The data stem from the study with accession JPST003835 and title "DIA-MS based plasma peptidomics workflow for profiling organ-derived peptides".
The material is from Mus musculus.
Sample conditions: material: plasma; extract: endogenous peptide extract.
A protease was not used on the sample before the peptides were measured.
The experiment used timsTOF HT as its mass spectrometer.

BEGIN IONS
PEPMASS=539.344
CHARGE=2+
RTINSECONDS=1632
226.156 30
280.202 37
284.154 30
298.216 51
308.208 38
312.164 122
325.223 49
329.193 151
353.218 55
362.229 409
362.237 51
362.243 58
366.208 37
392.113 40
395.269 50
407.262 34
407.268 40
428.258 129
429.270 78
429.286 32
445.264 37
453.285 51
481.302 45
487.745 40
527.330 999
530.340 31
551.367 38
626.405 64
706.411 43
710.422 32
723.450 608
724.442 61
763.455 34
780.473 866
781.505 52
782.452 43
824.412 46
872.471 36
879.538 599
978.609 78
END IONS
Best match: VVVGPVVVPRG (confidence 99%)
Modifications: none | Calculated mass: 1076.6706 Da | Intensity explained: 78%
Marked peaks: 280.202 -> b3-H2O; 298.216 -> b3; 312.164 -> y3-NH3; 329.193 -> y3; 353.218 -> internal VVGP; 362.229 -> y7²⁺; 428.258 -> y4; 527.330 -> y5; 530.340 -> prec-H2O²⁺; 723.450 -> y7; 780.473 -> y8; 879.538 -> y9; 978.609 -> y10